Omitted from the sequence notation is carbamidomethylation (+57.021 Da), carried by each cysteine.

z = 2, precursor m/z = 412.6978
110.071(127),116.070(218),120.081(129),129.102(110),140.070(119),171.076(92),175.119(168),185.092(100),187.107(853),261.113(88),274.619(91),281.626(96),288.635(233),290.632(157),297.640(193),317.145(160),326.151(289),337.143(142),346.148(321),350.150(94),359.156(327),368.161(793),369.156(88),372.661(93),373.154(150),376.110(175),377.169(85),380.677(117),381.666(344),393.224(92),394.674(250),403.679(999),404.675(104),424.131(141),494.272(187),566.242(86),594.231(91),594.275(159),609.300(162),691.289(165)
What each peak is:
y1	175.119
y3	393.224
y4	494.272
y5	609.300
Imm-F	120.081
Assignment: NTDTFAR (0.85)
PTMs: none
Formula: C34H53N11O13
Error: -1.7 ppm
Source protein: Ras-related protein Rab-5C (RAB5C, Q58DS9)
Cleavage: one end was not made by the enzyme

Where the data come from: Sample: Bos taurus. Sample conditions: material: rod outer segment membranes. The proteins had been digested by trypsin. Fragmentation was carried out by HCD, with Orbitrap Exploris 480 as the instrument.